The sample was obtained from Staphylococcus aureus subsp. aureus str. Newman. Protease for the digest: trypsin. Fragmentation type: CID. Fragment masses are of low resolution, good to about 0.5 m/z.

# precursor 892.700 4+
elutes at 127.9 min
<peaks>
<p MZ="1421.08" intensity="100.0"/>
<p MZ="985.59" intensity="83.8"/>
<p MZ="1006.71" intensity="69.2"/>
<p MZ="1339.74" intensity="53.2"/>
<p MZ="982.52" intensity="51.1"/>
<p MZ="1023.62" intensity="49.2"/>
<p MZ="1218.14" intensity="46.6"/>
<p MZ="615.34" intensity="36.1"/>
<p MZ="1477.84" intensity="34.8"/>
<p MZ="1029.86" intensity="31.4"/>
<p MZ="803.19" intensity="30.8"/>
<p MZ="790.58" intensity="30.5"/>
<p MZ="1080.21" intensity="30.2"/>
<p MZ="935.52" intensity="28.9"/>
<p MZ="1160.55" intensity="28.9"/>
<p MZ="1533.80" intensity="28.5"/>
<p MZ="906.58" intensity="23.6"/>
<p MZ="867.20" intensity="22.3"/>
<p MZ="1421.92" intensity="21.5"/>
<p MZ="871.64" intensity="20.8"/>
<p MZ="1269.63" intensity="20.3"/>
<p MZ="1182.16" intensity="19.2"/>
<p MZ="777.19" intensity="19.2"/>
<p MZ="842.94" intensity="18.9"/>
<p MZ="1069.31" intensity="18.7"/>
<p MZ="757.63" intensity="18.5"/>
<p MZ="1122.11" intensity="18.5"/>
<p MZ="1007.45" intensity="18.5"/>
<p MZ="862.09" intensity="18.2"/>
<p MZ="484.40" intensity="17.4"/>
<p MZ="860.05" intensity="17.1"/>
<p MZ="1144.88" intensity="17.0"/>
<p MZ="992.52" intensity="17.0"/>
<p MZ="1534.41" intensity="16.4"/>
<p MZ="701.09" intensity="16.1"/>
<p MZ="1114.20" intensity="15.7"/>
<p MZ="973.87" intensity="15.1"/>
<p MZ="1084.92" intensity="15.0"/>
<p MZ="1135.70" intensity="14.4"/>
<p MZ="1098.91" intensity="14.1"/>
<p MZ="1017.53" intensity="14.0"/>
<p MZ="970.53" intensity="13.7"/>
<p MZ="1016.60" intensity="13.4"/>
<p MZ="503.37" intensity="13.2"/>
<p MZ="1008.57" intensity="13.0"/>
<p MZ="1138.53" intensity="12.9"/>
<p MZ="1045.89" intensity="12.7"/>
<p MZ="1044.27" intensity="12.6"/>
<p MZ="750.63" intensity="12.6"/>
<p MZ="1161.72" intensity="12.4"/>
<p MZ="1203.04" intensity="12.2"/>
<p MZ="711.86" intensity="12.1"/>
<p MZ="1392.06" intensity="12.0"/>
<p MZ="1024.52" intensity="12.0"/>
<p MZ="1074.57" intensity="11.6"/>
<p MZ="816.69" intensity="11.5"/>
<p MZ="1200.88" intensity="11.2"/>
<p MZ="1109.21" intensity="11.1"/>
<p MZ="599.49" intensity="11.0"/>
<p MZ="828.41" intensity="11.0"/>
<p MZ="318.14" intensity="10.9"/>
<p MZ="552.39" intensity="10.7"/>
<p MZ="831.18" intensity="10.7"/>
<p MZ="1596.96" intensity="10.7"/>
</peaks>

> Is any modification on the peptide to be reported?
Yes. To be listed: a heavy SILAC label on K23 and a heavy SILAC label on R32.

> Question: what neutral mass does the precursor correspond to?
Using (m/z − 1.00728) × 4, the mass is 3566.771 Da.

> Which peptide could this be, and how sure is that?
LGFYAPTAGQEASQLASQYALEK(+8.01)EDYILPGYR(+10.01)
Estimated confidence: 0.99

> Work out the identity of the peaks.
484.40 y4-H2O | 552.39 b5 | 615.34 y5 | 701.09 y11++ | 750.63 b7 | 757.63 y12++ | 992.52 b19++ | 1006.71 y8 or b10 | 1017.53 y17++ | 1084.92 b21++ | 1135.70 y9 or b11 | 1138.53 y19++ | 1421.08 b26++ | 1533.80 b28++

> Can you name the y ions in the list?
y5, y11, y12, y17 and y19.

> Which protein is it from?
Pyruvate dehydrogenase E1 component subunit alpha (pdhA, P60089), residues 74 to 105.

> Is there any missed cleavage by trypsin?
There are none.

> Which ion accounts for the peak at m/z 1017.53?
That's y17++ at m/z 1017.53, in other words the last 17 residues (ASQYALEKEDYILPGYR), charge 2+.